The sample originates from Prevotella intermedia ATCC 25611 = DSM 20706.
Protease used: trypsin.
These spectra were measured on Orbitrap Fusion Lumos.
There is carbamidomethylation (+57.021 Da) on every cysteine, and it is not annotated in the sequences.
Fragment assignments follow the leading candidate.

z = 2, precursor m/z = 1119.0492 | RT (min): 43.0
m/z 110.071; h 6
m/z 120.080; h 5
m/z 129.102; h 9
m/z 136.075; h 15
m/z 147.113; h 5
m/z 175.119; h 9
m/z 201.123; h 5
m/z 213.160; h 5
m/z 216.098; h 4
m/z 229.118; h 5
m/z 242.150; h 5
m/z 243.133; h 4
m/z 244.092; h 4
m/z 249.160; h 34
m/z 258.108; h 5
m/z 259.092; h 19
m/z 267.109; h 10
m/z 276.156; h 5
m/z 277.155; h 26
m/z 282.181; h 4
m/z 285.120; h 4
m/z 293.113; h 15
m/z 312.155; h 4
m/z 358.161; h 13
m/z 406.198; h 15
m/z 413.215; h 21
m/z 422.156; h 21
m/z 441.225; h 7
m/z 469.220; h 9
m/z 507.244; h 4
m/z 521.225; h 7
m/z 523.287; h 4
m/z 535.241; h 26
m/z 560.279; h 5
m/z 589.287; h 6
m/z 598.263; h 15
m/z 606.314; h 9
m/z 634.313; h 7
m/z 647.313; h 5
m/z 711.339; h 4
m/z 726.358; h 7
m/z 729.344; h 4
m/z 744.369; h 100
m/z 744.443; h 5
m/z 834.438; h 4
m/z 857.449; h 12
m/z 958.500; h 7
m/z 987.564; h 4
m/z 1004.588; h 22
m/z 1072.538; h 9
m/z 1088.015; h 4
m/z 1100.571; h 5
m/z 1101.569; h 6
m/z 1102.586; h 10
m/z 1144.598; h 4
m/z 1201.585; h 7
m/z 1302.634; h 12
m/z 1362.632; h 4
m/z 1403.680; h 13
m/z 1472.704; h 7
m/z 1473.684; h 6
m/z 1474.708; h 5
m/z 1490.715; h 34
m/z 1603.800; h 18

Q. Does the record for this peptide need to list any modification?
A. No, there is none to report.

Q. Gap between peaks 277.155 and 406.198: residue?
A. The difference is 129.043, which corresponds to glutamate (E), residue mass 129.043.

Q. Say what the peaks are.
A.
- 147.113: y1
- 276.156: y2
- 413.215: y3
- 560.279: y4
- 647.313: y5
- 744.369: y6
- 857.449: y7
- 958.500: y8
- 1072.538: y9
- 1201.585: y10
- 1302.634: y11
- 1403.680: y12
- 1490.715: y13
- 1603.800: y14
- 277.155: b2
- 406.198: b3
- 535.241: b4
- 634.313: b5
- 129.102: y1-18
- 726.358: y6-18
- 1472.704: y13-18
- 1473.684: y13-17
- 1362.632: b12-18
- 249.160: a2
- 507.244: a4
- 606.314: a5
- 201.123: internal LS
- 213.160: internal VL
- 216.098: internal NT
- 229.118: internal EV
- 244.092: internal EN
- 259.092: internal EE
- 267.109: internal HE
- 293.113: internal YE
- 358.161: internal EEV
- 422.156: internal YEE
- 469.220: internal PSFH
- 521.225: internal YEEV
- 598.263: internal PSFHE
- 110.071: imm(H)
- 120.080: imm(F)
- 136.075: imm(Y)

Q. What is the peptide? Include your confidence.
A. LYEEVLSTTENTLPSFHEK, 0.99

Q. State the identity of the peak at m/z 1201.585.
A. The ion y10 accounts for m/z 1201.585: the last 10 residues (ENTLPSFHEK), charge 1+.

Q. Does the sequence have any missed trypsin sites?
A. No missed cleavages.